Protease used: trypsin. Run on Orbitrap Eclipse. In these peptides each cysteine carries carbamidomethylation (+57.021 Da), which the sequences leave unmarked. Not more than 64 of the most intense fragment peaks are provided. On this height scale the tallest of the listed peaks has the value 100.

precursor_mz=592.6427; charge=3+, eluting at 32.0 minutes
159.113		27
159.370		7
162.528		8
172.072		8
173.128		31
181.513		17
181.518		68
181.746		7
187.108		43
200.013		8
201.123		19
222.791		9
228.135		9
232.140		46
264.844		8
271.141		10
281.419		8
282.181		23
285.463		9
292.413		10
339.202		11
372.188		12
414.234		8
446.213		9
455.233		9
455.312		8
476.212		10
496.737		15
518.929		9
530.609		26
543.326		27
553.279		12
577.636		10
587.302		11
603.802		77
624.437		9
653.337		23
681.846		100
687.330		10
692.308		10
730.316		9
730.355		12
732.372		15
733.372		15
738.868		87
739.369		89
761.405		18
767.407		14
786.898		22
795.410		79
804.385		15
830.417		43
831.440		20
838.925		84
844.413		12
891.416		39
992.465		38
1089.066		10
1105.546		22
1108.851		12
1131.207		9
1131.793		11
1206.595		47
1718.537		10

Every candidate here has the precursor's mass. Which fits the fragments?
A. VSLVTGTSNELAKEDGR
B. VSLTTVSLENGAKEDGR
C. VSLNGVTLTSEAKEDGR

Candidate C: VSLNGVTLTSEAKEDGR.

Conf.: 0.99
What each peak is: 159.113 (a2); 172.072 (internal NG); 173.128 (internal SL-CO); 187.108 (b2); 201.123 (internal SL); 228.135 (internal LN); 232.140 (y2); 271.141 (internal NGV); 282.181 (b3-H2O); 372.188 (internal SLNG); 414.234 (b4); 446.213 (y8++); 476.212 (y4); 496.737 (y9++); 530.609 (y15+++); 553.279 (y10++); 603.802 (y11++); 653.337 (y12++); 681.846 (y13++); 730.355 (y14-NH3++); 738.868 (y14++); 739.369 (y14++ M+1); 786.898 (y15-NH3++); 795.410 (y15++); 804.385 (y7); 830.417 (y16-NH3++); 838.925 (y16++); 891.416 (y8); 992.465 (y9); 1105.546 (y10); 1206.595 (y11)